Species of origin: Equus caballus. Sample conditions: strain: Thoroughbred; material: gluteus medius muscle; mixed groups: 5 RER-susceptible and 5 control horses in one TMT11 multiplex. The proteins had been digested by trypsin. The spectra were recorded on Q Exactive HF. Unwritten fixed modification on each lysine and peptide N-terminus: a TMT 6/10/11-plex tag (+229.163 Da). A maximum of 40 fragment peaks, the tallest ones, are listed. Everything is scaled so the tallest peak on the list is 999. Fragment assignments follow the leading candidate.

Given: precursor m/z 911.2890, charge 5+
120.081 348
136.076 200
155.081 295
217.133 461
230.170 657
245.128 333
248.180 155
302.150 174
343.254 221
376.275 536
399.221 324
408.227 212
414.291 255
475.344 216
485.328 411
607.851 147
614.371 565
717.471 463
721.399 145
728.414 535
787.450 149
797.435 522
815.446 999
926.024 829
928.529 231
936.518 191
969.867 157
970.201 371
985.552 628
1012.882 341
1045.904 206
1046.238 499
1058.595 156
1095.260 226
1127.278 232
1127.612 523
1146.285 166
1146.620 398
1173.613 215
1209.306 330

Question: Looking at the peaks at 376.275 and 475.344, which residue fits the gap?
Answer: Gap 99.069: valine (V), residue mass 99.068.

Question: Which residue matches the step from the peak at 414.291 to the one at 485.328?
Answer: Peak-to-peak difference 71.037; matches alanine (A), residue mass 71.037.

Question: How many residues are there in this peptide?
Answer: 37 amino acid residues.

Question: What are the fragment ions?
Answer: 376.28: y1 +K; 475.34: y2 +V; 717.47: y4 +LE; 1058.60: y7 +PED; 607.85: y8²⁺ +R; 926.02: y14²⁺; 969.87: y23³⁺; 1012.88: y24³⁺ +E; 1045.90: y25³⁺ +V; 1127.28: y27³⁺ +PF; 1146.29: y28³⁺ +G; 343.25: b1 +I; 414.29: b2 +A; 485.33: b3 +A; 614.37: b4 +E; 728.41: b5 +N; 815.45: b6 +S; 928.53: b7 +I; 985.55: b8 +G; 1173.61: b10 +MG; 797.44: b6-H2O; 787.45: a6; 155.08: internal GP; 217.13: internal PF-CO; 245.13: internal PF; 302.15: internal GPF; 120.08: imm(F); 230.17: cleaved tag; 970.20: y23³⁺ M+1; 1046.24: y25³⁺ M+1; 1127.61: y27³⁺ M+1; 1146.62: y28³⁺ M+1

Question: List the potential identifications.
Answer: IAAENSIGMGPFVETTEELVIRDPITVPERPEDLEVK
Assignment confidence: near certain, 99%

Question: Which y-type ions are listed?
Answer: y1, y2, y4, y7, y8, y14, y23, y24, y25, y27 and y28.